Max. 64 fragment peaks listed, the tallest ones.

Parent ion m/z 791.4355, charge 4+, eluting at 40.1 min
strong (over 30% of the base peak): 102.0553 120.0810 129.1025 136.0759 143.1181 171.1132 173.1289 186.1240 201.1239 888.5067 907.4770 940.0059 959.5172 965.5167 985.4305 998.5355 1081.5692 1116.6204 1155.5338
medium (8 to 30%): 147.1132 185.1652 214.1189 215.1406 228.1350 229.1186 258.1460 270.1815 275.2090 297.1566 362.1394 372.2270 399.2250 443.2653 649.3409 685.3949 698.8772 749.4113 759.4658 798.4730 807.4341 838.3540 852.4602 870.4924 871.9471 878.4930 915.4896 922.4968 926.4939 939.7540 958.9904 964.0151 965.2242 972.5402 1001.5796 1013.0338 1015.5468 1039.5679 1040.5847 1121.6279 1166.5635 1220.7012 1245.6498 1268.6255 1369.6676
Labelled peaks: 147.1132 is y1; 275.2090 is y2; 759.4658 is y6; 888.5067 is y7; 1001.5796 is y8; 1116.6204 is y9; 1245.6498 is y10; 1013.0338 is y16²⁺; 171.1132 is b2; 270.1815 is b3; 399.2250 is b4; 926.4939 is b9; 1039.5679 is b10; 959.5172 is b17²⁺; 1081.5692 is b19²⁺; 129.1025 is y1-H2O; 870.4924 is y7-H2O; 1121.6279 is b11-NH3; 1015.5468 is b18-NH3²⁺; 143.1181 is a2; 102.0553 is Imm-E; 120.0810 is Imm-F; 136.0759 is Imm-Y
Proposed peptides:
1. GLVEIDKGNIVFKNLNYEDIEEEILKK (prob. 99%)
Calculated mass: 3161.6860 Da | Precursor error: +8.5 ppm | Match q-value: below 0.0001 | From protein: Phenylalanine--tRNA ligase alpha subunit (pheS, Q6LX56) | Protein positions: 115-141 | Order taken from the database: G1-L2, I5-N9, F12-Y17, E22-L25
Apparently also in the isolation window: NVTIGLFGDFEDAGK/2 at m/z 791.89, with 214.1189 is b2; 838.3540 is y8; 985.4305 is y9; 1155.5338 is y11; 1268.6255 is y12; 1369.6676 is y13

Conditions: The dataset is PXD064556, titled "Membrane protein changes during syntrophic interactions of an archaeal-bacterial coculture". The study's record names Nitratidesulfovibrio vulgaris str. Hildenborough and Methanococcus maripaludis S2. Recorded for this sample: treatment: monoculture; material: whole cells; medium: CCMA medium, anaerobic, 37 °C; time: stationary phase. Cleaved with trypsin. Fragmentation: HCD; instrument: Orbitrap Exploris 480.